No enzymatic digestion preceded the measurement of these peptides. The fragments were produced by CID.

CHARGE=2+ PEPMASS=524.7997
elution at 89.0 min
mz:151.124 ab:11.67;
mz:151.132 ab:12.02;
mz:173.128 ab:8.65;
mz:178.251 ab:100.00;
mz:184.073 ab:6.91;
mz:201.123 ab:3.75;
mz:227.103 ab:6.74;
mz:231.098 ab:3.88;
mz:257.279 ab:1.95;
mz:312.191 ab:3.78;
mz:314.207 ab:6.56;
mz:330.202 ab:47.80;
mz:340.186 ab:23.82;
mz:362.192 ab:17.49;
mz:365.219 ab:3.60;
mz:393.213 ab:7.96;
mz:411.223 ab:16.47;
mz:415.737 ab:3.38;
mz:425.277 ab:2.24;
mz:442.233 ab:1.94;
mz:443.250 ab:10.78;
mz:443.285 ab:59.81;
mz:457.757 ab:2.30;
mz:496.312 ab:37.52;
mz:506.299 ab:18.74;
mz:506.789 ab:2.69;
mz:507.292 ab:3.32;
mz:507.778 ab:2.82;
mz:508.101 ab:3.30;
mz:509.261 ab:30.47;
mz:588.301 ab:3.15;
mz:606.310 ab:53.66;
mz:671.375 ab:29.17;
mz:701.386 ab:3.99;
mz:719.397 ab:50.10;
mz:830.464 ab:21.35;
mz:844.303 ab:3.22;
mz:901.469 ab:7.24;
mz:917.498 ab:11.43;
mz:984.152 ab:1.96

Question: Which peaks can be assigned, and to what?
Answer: y3 +PTL (330.202), y4 +L (443.285), b2 +SI (201.123), b3 +I (314.207), b4 +E (443.250), b5 +Y (606.310), b6 +L (719.397), b8 +PT (917.498), y3-H2O (312.191), y4-H2O (425.277), y7-H2O (830.464), b5-H2O (588.301), b6-H2O (701.386), a2 (173.128)

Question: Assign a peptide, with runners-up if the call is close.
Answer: SIIEYLPTL (prob. 0.99)

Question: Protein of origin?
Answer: ATPase family AAA domain-containing protein 5 (ATAD5, Q96QE3), residues 1793 to 1801.

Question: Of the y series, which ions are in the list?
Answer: y3 and y4.

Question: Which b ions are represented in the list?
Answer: b2, b3, b4, b5, b6 and b8.

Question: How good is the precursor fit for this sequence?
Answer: -0.3 ppm, based on a calculated m/z of 524.7999.